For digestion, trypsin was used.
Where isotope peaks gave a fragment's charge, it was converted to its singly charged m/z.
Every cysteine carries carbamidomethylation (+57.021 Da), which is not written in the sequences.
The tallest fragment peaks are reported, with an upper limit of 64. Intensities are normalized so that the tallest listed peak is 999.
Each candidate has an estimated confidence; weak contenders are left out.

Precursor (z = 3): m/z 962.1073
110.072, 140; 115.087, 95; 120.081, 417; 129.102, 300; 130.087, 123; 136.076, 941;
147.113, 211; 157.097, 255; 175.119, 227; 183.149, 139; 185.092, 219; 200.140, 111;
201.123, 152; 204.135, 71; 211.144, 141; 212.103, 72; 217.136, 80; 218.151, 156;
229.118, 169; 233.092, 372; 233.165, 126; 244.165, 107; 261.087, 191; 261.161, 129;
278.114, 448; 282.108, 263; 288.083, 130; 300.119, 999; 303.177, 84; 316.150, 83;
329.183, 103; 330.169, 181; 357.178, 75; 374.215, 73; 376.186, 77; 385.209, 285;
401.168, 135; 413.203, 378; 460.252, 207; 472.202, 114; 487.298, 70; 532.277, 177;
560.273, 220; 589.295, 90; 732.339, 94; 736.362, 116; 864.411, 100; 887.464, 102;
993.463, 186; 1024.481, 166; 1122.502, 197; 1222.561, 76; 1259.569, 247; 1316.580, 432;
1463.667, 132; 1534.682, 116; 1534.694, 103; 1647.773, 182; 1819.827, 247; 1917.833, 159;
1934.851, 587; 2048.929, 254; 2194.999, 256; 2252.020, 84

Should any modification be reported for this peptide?
Yes, as follows: deamidation on N9.

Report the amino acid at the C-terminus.
K (lysine).

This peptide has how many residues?
Residues: 25.

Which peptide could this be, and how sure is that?
YNPSDLFLN[Deamidated]GDIAFGHEEQFENQAK [confident, 98%]

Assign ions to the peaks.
{"300.119": "internal PSD", "136.076": "Y immonium", "1934.851": "y17", "278.114": "b2", "1316.580": "y11", "120.081": "F immonium", "413.203": "internal PSDL", "129.102": "y1-H2O", "282.108": "internal PSD-H2O", "2194.999": "y19", "157.097": "internal PS-CO", "1819.827": "y16", "1259.569": "y10", "560.273": "internal PSDLF", "185.092": "internal PS", "147.113": "y1", "460.252": "y4", "1122.502": "b10", "261.087": "b2-NH3", "993.463": "y8", "1647.773": "y14", "229.118": "internal DL", "1024.481": "y18(2+)", "1917.833": "y17-NH3", "218.151": "y2", "201.123": "y2-NH3", "110.072": "H immonium", "401.168": "internal LN[Deamidated]GD", "1463.667": "y12", "288.083": "internal N[Deamidated]GD", "261.161": "internal LF", "233.165": "internal LF-CO", "130.087": "y1-NH3", "736.362": "y6", "200.140": "y2-H2O", "329.183": "y3-NH3", "1534.694": "y13", "864.411": "y7", "732.339": "y12(2+)", "589.295": "y5", "316.150": "internal SDL", "376.186": "internal DLF", "357.178": "internal GDIA", "212.103": "internal NP"}

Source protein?
SFRICE_000650 (SFRICE_000650, A0A2H1WG35, Spodoptera frugiperda), residues 462 to 486 (not unique: other genes encoding it, 1).

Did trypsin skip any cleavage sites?
Zero.

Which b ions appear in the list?
b2 and b10.